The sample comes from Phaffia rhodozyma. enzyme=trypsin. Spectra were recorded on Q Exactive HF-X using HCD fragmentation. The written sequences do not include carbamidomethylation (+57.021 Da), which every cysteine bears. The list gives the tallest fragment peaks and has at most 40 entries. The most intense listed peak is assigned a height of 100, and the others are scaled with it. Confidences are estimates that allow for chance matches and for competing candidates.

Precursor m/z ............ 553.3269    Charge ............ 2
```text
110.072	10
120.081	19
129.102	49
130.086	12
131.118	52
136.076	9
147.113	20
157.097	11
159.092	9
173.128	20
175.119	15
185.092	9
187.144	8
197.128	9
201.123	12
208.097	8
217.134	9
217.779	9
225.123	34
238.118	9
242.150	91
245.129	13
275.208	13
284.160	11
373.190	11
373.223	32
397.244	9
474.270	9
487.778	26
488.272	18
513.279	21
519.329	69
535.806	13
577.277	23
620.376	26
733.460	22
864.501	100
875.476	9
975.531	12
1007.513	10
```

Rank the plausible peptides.
LQMLTPFKK
Assignment confidence: 99%

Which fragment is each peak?
120.081 [Imm-F] | 129.102 [y1-H2O] | 130.086 [y1-NH3] | 147.113 [y1] | 217.134 [int PF-CO] | 225.123 [b2-NH3] | 242.150 [b2] | 245.129 [int PF] | 275.208 [y2] | 373.190 [b3] | 373.223 [int PFK] | 474.270 [int TPFK] | 487.778 [y8-H2O++] | 488.272 [y8-NH3++] | 519.329 [y4] | 620.376 [y5] | 733.460 [y6] | 864.501 [y7] | 975.531 [y8-NH3]